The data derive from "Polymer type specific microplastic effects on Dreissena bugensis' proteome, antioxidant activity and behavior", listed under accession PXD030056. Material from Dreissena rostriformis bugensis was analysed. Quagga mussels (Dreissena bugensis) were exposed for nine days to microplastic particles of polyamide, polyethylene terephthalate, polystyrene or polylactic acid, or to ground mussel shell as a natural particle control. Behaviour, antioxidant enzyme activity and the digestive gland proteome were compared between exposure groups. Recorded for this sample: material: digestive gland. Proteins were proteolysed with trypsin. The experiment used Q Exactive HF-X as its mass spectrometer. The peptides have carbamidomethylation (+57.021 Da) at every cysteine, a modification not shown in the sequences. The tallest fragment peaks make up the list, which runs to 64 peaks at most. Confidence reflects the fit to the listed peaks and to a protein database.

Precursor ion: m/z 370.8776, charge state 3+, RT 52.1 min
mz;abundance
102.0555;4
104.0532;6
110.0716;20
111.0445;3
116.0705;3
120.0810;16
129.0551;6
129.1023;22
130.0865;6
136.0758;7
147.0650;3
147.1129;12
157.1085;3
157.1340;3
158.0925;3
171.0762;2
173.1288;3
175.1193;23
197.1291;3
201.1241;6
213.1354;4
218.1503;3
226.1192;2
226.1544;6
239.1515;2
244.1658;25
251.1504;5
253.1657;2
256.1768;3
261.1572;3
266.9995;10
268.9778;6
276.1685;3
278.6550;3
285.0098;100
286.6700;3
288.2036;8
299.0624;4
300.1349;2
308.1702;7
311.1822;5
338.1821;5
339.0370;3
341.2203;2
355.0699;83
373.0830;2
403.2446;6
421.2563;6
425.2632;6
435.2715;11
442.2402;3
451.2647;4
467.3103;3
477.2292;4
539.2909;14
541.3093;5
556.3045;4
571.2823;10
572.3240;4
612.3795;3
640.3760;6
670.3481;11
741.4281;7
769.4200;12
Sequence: RPGIDHFLR (99%)
Modified residues: none | Elemental formula: C50H79N17O12 | Theoretical neutral mass: 1109.6094 Da | Precursor error: +1.4 ppm | Cleavages seen: 5 of 8 | Protein match: FCP1 homology domain-containing protein (DPMN_094468, A0A9D4L635) | Observed mass: 1109.611 Da | Order not fixed by the main ion series: R1-G3, I4-D5
Annotated peaks: 175.1193 (y1 +R), 288.2036 (y2 +L), 435.2715 (y3 +F), 572.3240 (y4 +H), 286.6700 (y4²⁺), 311.1822 (b3 +RPG), 539.2909 (b5 +ID), 157.1085 (y1-H2O), 158.0925 (y1-NH3), 110.0716 (immonium H), 120.0810 (immonium F)